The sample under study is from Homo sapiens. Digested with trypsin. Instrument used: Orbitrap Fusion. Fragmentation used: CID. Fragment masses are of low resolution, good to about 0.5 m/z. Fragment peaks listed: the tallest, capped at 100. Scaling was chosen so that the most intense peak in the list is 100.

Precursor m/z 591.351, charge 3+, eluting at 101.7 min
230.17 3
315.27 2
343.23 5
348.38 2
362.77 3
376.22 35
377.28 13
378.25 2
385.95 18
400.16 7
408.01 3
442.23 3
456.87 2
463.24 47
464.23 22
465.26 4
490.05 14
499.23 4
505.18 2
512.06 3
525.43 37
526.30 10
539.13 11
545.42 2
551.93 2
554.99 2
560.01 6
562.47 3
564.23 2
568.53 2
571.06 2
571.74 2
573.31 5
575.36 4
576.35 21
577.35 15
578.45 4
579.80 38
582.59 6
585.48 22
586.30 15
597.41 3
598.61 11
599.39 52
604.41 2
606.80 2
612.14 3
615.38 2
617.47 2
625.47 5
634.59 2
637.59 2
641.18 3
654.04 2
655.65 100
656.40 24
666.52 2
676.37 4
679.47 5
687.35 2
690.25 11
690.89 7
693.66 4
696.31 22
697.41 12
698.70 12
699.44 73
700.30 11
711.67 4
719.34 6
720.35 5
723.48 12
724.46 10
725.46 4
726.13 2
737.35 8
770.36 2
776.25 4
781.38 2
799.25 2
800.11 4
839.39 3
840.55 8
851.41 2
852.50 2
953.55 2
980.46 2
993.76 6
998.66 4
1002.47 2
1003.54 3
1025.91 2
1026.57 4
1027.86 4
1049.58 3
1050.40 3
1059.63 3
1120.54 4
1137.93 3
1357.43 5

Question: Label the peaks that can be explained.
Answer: 655.65 [b_11++]; 463.24 [y_2]; 525.43 [b_9++]; 376.22 [y_1]; 696.31 [b_5]; 585.48 [precursor-H2O+++]; 576.35 [y_3]; 490.05 [b_8++ or y_7++]; 377.28 [y_1 isotope]; 698.70 [b_12++]; 697.41 [b_5 isotope]; 723.48 [y_4]; 598.61 [b_10++]; 539.13 [y_8++]; 400.16 [b_2]; 625.47 [b_4]; 1049.58 [b_9]; 851.41 [y_6]

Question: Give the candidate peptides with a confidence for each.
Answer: (+229.16)-GIPQAPQGAFISK(+229.16)
Confidence: 0.99

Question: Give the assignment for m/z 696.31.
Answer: The signal at m/z 696.31 corresponds to b_5, namely the first 5 residues (GIPQA), charge 1+.

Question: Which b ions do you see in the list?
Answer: b2, b4, b5, b9, b10, b11 and b12.